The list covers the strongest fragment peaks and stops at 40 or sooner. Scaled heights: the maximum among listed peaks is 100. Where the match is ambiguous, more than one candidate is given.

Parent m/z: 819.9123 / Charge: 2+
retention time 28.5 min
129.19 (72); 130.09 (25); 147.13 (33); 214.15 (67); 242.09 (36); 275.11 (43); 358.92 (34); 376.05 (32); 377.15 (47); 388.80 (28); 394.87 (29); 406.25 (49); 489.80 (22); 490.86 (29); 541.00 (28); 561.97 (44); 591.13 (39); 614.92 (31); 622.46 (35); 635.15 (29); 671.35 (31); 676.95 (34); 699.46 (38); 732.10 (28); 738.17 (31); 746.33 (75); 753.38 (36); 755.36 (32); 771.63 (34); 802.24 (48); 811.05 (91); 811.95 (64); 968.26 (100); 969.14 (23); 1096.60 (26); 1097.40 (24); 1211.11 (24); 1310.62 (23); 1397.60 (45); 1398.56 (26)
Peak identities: 968.26 y8 | 811.05 parent-H2O 2+ | 214.15 a2 | 406.25 y3 | 1397.60 y12 | 275.11 y2 | 699.46 y12 2+ | 242.09 b2 | 753.38 y6 | 622.46 y5 | 147.13 y1 | 671.35 b6 | 1398.56 y12 iso1 | 1096.60 y9 | 969.14 y8 iso1 | 1310.62 y11
Sequence: QISTLQSQMTDMKK - 95%
Mods: none | Theoretical neutral mass: 1637.8117 Da | Error: -1.0 ppm | Bonds covered: 9 of 13 | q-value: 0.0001 | Order not shown by the fragments: Q1-I2, T4-L5, S7-Q8, T10-D11

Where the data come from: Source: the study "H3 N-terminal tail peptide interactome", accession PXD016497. Sample species: Xenopus laevis. The sample: material: egg extract; extract: biotinylated H3.3 N-terminal tail peptide pull-down, streptavidin beads. Enzymatic digestion was performed using trypsin. Recorded with HCD fragmentation (instrument: Orbitrap Fusion). The fragment scans are low resolution (about ±0.5 m/z).